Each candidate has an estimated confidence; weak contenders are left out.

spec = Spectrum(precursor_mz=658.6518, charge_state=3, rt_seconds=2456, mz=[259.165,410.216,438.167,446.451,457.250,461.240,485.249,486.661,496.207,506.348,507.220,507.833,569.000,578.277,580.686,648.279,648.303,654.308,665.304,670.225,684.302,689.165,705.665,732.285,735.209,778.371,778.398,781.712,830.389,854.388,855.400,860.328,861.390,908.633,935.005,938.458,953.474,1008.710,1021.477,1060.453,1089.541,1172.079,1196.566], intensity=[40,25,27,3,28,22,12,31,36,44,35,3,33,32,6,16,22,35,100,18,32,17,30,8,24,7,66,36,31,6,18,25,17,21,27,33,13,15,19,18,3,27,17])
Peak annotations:
y6	665.30
y7	778.40
y5	578.28
y9	1021.48
b10	1196.57
y6-NH3	648.28
b8	953.47
Ranking:
1. VWLDPNEVNEISMANSR [0.90]
PTMs: none
Formula: C84H132N24O29S
Error: +1.2 ppm
Matched intensity: 25%
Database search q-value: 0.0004
Protein: Ribosomal protein L19 (CHLRE_02g075700v5, A8IA18)
Residues: 22-38
Stretches of unproven order: V1-V8, N9-E10, M13-R17

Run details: Material from Chlamydomonas reinhardtii was analysed. Recorded for this sample: material: purified mitochondria; extract: immunoprecipitation eluate. Proteins were subjected to digestion with trypsin. Mass spectrometer: Q Exactive.